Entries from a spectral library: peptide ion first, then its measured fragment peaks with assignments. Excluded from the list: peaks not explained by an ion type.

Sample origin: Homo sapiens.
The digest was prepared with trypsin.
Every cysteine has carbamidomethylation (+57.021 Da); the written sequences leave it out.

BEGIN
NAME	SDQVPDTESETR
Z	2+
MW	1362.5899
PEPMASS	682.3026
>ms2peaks
175.119; 3 y1
203.066; 5 b2
244.094; 3 int DQ
276.166; 2 y2
303.131; 1 a3
313.114; 2 b3-18
331.125; 23 b3
402.198; 4 a4
430.194; 4 b4
492.241; 2 y4
722.332; 11 y6
837.359; 3 y7
916.402; 3 y8-18
917.384; 2 y8-17
934.410; 100 y8
1033.480; 8 y9
END
How sure: high, 99%